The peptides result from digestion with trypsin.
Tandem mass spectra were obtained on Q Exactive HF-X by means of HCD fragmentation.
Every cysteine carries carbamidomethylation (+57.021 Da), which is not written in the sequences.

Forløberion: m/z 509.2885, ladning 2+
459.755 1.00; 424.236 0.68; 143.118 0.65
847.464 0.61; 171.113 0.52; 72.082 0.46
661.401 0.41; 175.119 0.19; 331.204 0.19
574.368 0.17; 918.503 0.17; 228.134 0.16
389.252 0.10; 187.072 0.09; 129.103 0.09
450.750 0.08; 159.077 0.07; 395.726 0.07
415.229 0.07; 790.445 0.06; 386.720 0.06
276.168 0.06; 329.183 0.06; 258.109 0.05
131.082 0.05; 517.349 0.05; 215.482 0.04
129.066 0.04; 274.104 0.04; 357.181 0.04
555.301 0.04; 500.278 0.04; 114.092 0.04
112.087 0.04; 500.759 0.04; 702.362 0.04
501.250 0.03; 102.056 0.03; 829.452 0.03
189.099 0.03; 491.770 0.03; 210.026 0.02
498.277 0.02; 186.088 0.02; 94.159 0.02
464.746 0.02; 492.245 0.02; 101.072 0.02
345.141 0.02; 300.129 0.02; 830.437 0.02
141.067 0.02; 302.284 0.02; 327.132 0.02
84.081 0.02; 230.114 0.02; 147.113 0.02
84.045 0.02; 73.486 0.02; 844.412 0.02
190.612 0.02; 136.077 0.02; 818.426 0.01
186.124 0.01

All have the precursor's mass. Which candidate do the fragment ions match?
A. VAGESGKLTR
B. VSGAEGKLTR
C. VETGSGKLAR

A, VAGESGKLTR. For the b and y ions, the match counts are 16 for A, 7 for B and 4 for C.

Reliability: very high
Annotation:
ion	m/z
immonium V	72.082
immonium E-18	84.045
immonium K-17	84.081
internal AG-28	101.072
immonium E	102.056
immonium R-17	112.087
internal AG	129.066
a2	143.118
internal GE-28	159.077
b2	171.113
y1	175.119
internal GK	186.124
internal GE	187.072
b3	228.134
internal AGE	258.109
internal GES	274.104
y2	276.168
a4	329.183
y6^2	331.204
internal AGES	345.141
b4	357.181
y7-18^2	386.720
y3	389.252
y7^2	395.726
y8-18^2	415.229
y8^2	424.236
y9-18^2	450.750
y9^2	459.755
y4	517.349
y5	574.368
y6	661.401
y7	790.445
y8-18	829.452
y8-17	830.437
y8	847.464
y9	918.503